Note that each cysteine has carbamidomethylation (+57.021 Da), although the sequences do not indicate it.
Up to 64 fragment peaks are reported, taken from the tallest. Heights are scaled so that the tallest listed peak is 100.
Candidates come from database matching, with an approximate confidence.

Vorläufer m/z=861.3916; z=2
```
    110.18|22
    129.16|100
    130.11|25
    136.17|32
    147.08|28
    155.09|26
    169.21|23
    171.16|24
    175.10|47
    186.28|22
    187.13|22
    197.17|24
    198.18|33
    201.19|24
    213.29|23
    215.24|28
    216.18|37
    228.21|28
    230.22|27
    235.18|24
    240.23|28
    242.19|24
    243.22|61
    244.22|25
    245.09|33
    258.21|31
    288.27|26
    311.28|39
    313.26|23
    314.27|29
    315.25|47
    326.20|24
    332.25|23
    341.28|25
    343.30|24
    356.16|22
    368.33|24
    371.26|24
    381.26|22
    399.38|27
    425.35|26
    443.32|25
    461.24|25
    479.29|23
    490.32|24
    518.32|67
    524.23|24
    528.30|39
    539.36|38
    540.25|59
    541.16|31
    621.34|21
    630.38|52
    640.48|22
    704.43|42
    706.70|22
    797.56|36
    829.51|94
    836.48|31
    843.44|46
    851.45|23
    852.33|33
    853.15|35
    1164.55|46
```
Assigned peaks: y1 +K = 147.08; y3 +QG = 332.25; y4 +E = 461.24; y5 +G = 518.32; y6 +W = 704.43; y7 +F = 851.45; y10 +PDT = 1164.55; y11^2 +D = 640.48; y14^2 +SIN = 797.56; b2 +QS = 216.18; b4 +IN = 443.32; y1-H2O = 129.16; y2-H2O = 186.28; y3-H2O = 314.27; b2-H2O = 198.18; b3-H2O = 311.28; b4-H2O = 425.35; b5-H2O = 540.25; precursor-H2O^2 = 852.33
Candidate: QSINDPDTFWGEQGK [99%]
Modified residues: none; Molecular formula: C75H108N20O27; Error: -0.4 ppm; Neutral mass: 1720.769 Da; Order not fixed by the main ion series: I3-N4, P6-T8, Q13-G14

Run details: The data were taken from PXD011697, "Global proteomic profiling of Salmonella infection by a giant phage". Sample organism: Salmonella phage SPN3US. Recorded for this sample: material: cells; medium: M9CA medium with glucose. The digest was prepared with trypsin. Instrument for these spectra: Orbitrap Fusion Lumos. MS2 resolution: low (0.5 m/z tolerance).